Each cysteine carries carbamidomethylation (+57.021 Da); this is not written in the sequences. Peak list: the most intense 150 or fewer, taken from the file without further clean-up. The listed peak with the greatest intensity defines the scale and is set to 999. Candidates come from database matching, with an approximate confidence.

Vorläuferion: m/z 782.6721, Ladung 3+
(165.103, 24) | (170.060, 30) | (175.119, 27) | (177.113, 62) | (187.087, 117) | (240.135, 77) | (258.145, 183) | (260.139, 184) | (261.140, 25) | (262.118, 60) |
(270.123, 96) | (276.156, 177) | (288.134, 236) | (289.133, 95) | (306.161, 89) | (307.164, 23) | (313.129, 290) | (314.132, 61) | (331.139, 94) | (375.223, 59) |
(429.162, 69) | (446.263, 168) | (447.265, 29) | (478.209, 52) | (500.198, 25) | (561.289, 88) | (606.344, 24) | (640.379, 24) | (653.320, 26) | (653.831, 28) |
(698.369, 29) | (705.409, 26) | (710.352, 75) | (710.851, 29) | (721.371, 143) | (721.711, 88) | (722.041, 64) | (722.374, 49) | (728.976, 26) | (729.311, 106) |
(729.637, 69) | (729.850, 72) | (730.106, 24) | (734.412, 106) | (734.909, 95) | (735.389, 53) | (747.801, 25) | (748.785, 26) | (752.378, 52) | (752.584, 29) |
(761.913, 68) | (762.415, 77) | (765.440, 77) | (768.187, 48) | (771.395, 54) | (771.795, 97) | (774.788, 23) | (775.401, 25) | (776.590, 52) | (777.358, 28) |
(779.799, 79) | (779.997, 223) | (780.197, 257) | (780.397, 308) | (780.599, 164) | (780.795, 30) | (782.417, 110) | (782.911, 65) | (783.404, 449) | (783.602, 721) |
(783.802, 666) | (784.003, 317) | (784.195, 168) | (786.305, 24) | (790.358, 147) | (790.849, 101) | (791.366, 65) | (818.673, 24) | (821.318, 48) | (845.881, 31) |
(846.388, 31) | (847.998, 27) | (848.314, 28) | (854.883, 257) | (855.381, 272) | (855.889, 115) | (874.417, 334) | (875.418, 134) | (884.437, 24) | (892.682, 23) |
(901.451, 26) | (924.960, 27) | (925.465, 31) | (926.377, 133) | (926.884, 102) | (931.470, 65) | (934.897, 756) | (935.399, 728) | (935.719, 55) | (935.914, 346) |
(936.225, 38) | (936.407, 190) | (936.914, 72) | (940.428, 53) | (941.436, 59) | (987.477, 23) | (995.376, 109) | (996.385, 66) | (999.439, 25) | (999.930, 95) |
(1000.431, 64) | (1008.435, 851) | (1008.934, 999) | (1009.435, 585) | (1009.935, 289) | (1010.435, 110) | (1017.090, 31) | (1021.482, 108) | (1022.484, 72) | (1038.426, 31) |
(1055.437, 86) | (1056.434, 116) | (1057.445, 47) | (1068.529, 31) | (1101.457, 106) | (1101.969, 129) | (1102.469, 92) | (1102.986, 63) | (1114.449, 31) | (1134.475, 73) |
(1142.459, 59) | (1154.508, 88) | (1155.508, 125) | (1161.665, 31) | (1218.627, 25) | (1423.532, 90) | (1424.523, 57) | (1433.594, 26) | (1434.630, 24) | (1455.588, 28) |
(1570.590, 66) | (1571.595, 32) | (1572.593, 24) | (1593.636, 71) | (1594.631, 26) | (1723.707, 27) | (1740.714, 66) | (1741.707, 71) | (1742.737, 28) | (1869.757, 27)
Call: [Carbamyl]-TWFCECNQRFPSEDAVEK [99%]
Mods: carbamylation on the N-terminus | Elemental formula: C100H144N28O34S2 | Calculated monoisotopic mass: 2344.9841 Da | Error: +4.4 ppm | Explained intensity: 44% | Backbone bonds with an ion: 14 of 17 | Source protein: E3 SUMO-protein ligase ZNF451 (ZNF451, Q9Y4E5) | Residues: 471-488 | Taxon: Homo sapiens | Observed mass: 2344.994 Da | Order not fixed by the main ion series: Q8-R9, S12-E13, E17-K18
Assignments: 1008.934 y16^2+i, 1008.435 y16^2, 934.897 y15^2, 935.399 y15^2+i, 1009.435 y16^2+2i, 874.417 y8, 313.129 b2-H2O, 1009.935 y16^2+3i, 855.381 y14^2+i, 854.883 y14^2, 258.145 y2-H2O, 276.156 y2, 446.263 y4, 790.358 y13^2, 875.418 y8+i, 926.377 y15-NH3^2, 855.889 y14^2+2i, 1021.482 y9, 1101.457 y17^2, 926.884 y15-NH3^2+i, 999.930 y16-NH3^2, 331.139 b2, 561.289 y5, 710.352 y12^2, 1022.484 y9+i, 429.162 PSED internal, 1000.431 y16-NH3^2+i, 314.132 PSE internal, 375.223 y3, 478.209 b3, 846.388 y14-H2O^2+i, 845.881 y14-H2O^2, 447.265 y4+i, 710.851 y12^2+i, 777.358 y7, 653.320 y11^2, 500.198 PSEDA internal, 999.439 y16-H2O^2

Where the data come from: The specimen is from Homo sapiens. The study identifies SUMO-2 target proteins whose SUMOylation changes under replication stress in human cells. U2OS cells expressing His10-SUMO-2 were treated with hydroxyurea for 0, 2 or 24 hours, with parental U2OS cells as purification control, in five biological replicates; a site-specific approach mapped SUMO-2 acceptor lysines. The sample: strain: U2OS; treatment: untreated; time: 0 h; extract: His10-SUMO-2 conjugate purification (denaturing). Enzyme: trypsin. The method of fragmentation was HCD.